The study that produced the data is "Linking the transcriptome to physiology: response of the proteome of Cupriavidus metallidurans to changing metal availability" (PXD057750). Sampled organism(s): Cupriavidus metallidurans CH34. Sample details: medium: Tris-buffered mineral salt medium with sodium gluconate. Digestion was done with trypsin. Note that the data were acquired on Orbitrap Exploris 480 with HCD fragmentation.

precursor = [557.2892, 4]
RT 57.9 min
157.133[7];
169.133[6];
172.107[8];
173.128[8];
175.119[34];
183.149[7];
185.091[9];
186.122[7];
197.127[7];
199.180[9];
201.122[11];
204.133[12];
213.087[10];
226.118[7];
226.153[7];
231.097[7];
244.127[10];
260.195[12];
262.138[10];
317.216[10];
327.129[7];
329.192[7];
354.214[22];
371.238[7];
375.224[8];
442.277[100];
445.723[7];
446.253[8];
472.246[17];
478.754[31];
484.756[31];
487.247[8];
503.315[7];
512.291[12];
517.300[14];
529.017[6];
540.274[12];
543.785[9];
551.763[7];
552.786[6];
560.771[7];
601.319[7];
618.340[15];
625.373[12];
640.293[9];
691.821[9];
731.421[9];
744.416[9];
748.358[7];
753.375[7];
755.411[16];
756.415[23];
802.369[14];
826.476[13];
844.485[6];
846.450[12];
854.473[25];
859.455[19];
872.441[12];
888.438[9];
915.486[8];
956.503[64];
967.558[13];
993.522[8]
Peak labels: 262.138 [y2 +DK], 375.224 [y3 +I], 503.315 [y4 +K], 618.340 [y5 +D], 731.421 [y6 +I], 846.450 [y7 +D], 993.522 [y8 +F], 529.017 [y18++++], 552.786 [b10++], 748.358 [b13++ +EFD], 244.127 [y2-H2O], 601.319 [y5-NH3], 756.415 [b7-NH3], 543.785 [b10-H2O++], 183.149 [a2]
Best hit: LPARPHTTQ[+0.9840]TEFDIDKIDK [65%]
Observed mass: 2225.128 Da